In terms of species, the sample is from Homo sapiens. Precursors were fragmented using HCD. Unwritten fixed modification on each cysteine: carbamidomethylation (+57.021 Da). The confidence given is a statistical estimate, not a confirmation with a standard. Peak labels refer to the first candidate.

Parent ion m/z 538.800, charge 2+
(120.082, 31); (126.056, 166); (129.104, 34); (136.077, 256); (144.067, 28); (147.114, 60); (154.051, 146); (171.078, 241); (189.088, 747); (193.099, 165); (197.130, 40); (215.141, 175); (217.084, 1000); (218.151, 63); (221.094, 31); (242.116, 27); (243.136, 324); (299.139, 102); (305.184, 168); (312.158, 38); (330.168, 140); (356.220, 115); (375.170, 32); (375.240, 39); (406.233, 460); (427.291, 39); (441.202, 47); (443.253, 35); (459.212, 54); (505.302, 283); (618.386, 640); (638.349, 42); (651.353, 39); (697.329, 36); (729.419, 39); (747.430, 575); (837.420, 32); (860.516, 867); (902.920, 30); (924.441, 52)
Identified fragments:
147.114 y1
218.151 y2
305.184 y3
406.233 y4
505.302 y5
618.386 y6
747.430 y7
860.516 y8
217.084 b2
330.168 b3
459.212 b4
129.104 y1-H2O
729.419 y7-H2O
312.158 b3-H2O
441.202 b4-H2O
189.088 a2
215.141 internal EL-CO
243.136 internal EL
356.220 internal LEL
443.253 internal ELVT
Candidate peptides:
1. SELELVTSAK: 0.99
Mods: none | Calculated monoisotopic mass: 1075.5761 Da | Bonds covered: 8 of 9 | From protein: Dipeptidase 2 (DPEP2, Q9H4A9) | Measured neutral mass: 1075.585 Da